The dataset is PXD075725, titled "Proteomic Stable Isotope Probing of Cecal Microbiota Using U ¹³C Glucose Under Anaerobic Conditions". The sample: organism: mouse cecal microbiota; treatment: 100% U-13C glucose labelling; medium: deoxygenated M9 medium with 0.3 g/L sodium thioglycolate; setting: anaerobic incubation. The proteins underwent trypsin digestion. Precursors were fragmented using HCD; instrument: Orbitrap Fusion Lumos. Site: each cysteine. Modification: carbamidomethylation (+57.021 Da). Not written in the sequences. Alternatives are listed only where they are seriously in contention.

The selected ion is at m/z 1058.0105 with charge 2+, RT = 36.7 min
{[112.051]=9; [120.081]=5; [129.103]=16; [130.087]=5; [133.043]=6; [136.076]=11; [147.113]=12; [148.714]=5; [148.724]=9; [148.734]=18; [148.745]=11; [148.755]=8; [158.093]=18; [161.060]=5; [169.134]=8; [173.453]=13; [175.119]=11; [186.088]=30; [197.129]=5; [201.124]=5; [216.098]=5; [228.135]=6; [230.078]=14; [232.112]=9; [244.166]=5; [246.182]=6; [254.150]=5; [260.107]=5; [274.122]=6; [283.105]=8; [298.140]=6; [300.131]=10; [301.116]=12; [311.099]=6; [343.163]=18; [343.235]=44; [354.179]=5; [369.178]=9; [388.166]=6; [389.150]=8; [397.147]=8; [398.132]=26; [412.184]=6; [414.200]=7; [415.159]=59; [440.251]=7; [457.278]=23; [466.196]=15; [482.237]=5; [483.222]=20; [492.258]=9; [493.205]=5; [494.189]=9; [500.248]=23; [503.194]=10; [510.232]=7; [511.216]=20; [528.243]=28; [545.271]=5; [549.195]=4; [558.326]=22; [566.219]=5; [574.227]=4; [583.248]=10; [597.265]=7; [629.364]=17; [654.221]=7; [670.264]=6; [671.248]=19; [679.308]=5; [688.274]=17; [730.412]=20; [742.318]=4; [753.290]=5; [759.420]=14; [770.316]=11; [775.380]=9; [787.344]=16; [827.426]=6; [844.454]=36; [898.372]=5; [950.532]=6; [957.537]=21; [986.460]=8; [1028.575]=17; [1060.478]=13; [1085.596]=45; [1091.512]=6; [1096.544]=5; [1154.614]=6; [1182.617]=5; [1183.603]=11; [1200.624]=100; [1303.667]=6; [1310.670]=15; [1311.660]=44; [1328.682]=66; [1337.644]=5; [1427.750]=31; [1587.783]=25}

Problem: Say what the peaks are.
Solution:
- 147.113: y1+
- 246.182: y2+
- 343.235: y3+
- 457.278: y4+
- 558.326: y5+
- 629.364: y6+
- 730.412: y7+
- 844.454: y8+
- 957.537: y9+
- 1028.575: y10+
- 1085.596: y11+
- 1200.624: y12+
- 1328.682: y13+
- 1427.750: y14+
- 1587.783: y15+
- 186.088: b2+
- 300.131: b3+
- 415.159: b4+
- 528.243: b5+
- 688.274: b6+
- 787.344: b7+
- 129.103: y1-H2O+
- 130.087: y1-NH3+
- 440.251: y4-NH3+
- 827.426: y8-NH3+
- 1182.617: y12-H2O+
- 1183.603: y12-NH3+
- 1310.670: y13-H2O+
- 1311.660: y13-NH3+
- 283.105: b3-NH3+
- 397.147: b4-H2O+
- 398.132: b4-NH3+
- 510.232: b5-H2O+
- 511.216: b5-NH3+
- 670.264: b6-H2O+
- 671.248: b6-NH3+
- 770.316: b7-NH3+
- 898.372: b8-NH3+
- 158.093: a2+
- 500.248: a5+
- 169.134: internal PV-CO
- 197.129: internal PV
- 216.098: internal NT
- 228.135: internal VQ
- 230.078: internal ND
- 232.112: internal CV-CO
- 260.107: internal CV
- 274.122: internal LC
- 301.116: internal AND
- 343.163: internal NDL
- 388.166: internal CVQ
- 389.150: internal DLC
- 414.200: internal ANDL
- 503.194: internal NDLC
- 133.043: imm. C(cam)

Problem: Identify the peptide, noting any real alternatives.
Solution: NANDLCVQN(deam)GAINTATNPVK - very strong, 99%

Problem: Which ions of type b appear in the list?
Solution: b2, b3, b4, b5, b6 and b7.

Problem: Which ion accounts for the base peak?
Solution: The peak at m/z 1200.624 is y12+: the last 12 residues (NGAINTATNPVK), charge 1+.

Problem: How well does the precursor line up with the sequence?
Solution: Theoretical m/z = 1058.0104, thus error = +0.1 ppm.